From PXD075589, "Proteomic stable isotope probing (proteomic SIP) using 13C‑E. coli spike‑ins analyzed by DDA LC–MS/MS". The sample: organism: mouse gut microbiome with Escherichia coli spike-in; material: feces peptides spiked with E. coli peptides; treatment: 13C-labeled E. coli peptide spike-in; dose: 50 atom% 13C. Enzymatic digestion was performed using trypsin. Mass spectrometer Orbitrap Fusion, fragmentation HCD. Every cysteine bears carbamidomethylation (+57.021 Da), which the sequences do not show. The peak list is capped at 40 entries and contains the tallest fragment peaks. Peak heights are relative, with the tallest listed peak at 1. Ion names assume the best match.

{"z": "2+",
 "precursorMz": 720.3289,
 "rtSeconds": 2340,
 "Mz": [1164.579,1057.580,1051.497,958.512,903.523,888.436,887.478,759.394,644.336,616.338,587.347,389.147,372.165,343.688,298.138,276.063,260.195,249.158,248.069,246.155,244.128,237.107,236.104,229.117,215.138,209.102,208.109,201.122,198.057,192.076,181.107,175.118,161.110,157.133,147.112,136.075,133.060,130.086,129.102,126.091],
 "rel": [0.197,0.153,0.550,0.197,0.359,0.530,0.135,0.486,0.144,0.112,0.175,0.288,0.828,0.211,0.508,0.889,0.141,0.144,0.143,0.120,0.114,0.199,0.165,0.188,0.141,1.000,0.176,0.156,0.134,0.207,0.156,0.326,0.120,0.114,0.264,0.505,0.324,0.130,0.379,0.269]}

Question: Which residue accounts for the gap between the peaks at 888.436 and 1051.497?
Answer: The gap amounts to 163.061; the matching residue is tyrosine (Y) at residue mass 163.063.

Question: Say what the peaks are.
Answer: imm Y 136.075, y1 175.118, y2 246.155, a2 248.069, b2 276.063, b3 389.147, y5 587.347, y7 759.394, y8 888.436, y9 1051.497, y10 1164.579

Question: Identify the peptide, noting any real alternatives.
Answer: DCLYEGDEVIAR
Match probability: 0.99

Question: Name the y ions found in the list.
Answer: y1, y2, y5, y7, y8, y9 and y10.

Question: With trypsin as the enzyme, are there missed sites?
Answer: It has none.